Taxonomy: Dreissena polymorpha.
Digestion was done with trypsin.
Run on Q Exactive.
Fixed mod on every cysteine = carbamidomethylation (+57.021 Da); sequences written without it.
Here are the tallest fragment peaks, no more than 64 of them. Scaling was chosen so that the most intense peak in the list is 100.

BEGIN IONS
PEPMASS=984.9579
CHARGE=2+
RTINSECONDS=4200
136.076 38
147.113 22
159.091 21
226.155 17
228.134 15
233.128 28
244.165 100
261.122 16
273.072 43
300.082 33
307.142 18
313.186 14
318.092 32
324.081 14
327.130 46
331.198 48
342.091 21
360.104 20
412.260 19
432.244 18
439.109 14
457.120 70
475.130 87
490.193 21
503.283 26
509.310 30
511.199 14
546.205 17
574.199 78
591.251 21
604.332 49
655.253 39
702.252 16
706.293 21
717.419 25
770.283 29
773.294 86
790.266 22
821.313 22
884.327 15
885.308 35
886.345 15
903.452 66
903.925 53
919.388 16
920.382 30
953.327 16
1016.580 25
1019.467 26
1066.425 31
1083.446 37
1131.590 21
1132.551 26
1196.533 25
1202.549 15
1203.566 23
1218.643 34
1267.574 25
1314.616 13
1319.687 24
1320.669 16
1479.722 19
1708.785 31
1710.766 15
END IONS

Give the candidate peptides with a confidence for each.
YPGGDCTSDIWLTATSPK
Confidence in the match: secure

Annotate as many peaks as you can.
136.08 -> Imm-Y, 147.11 -> y1+, 159.09 -> Imm-W, 226.16 -> y2-H2O+, 233.13 -> a2+, 244.17 -> y2+, 261.12 -> b2+, 313.19 -> y3-H2O+, 327.13 -> internal PGGD, 331.20 -> y3+, 432.24 -> y4+, 490.19 -> b5+, 503.28 -> y5+, 604.33 -> y6+, 717.42 -> y7+, 953.33 -> b9+, 1016.58 -> y9+, 1066.43 -> b10+, 1131.59 -> y10+, 1218.64 -> y11+, 1319.69 -> y12+, 1479.72 -> y13+, 1708.79 -> y16+